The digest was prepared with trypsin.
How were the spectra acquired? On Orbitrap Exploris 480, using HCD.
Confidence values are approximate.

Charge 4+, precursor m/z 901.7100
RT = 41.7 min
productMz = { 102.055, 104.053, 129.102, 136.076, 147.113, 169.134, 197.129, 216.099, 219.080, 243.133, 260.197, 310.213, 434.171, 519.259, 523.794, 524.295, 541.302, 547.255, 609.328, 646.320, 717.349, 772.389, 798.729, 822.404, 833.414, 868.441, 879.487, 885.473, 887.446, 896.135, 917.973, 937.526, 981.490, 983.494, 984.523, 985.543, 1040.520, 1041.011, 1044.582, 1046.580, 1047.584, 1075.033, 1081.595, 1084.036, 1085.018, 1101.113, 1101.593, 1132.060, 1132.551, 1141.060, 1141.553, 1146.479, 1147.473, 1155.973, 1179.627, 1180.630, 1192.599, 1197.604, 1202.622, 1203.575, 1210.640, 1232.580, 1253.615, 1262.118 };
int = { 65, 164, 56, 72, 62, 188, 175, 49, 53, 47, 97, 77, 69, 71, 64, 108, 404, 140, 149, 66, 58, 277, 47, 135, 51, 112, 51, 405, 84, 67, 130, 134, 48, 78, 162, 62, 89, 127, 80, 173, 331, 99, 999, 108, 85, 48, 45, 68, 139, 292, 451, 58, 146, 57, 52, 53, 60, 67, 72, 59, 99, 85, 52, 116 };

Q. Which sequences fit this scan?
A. MSTNIVADEKLPVHEAVMNSNLEPVLYSFDIK
Confidence: almost certain

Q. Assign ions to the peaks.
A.
* 102.055 = immonium E
* 104.053 = immonium M
* 129.102 = y1-H2O
* 136.076 = immonium Y
* 147.113 = y1
* 169.134 = internal PV-CO
* 197.129 = internal PV
* 216.099 = internal TN
* 219.080 = b2
* 243.133 = internal LE
* 260.197 = y2
* 310.213 = internal LPV
* 434.171 = b4
* 519.259 = a5
* 541.302 = y9 2+
* 547.255 = b5
* 609.328 = y5
* 646.320 = b6
* 772.389 = y6
* 798.729 = b22 3+
* 868.441 = b16 2+
* 885.473 = y7
* 917.973 = b17 2+
* 983.494 = b18 2+
* 1040.520 = b19 2+
* 1075.033 = b20-H2O 2+
* 1081.595 = y9
* 1084.036 = b20 2+
* 1132.551 = b21-NH3 2+
* 1141.060 = b21 2+
* 1141.553 = b21 2+ M+1
* 1192.599 = y21-H2O 2+
* 1197.604 = b22 2+
* 1202.622 = b11
* 1210.640 = y10
* 1253.615 = b23-NH3 2+
* 1262.118 = b23 2+